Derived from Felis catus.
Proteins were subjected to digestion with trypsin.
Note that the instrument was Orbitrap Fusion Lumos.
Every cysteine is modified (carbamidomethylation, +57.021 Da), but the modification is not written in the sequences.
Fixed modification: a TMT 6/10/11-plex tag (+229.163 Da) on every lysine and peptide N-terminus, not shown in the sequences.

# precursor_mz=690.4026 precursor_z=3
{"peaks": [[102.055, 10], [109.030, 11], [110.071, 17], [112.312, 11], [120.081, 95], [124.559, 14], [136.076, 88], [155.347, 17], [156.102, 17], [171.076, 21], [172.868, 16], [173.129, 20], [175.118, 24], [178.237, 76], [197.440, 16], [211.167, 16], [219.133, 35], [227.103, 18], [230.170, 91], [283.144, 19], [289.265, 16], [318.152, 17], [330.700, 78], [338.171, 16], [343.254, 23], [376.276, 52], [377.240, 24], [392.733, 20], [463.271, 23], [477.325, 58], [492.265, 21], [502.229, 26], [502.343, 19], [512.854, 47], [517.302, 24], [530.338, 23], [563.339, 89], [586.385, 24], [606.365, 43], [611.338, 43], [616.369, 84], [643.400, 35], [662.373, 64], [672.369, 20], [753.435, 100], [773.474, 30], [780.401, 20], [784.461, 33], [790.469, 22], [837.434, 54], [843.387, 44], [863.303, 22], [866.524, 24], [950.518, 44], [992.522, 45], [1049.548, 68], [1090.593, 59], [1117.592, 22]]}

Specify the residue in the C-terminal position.
K, that is, lysine.

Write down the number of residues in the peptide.
A total of 14 residues.

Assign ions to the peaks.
[(753.435, "y4"), (120.081, "imm(F)"), (230.170, "tag ion"), (563.339, "b3"), (1090.593, "b8"), (477.325, "y2"), (376.276, "y1"), (606.365, "y3"), (773.474, "b5"), (377.240, "b1"), (866.524, "y5"), (102.055, "imm(E)")]

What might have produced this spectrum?
FSVPLSTELIFETK (99%)

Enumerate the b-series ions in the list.
b1, b3, b5 and b8.

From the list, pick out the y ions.
y1, y2, y3, y4 and y5.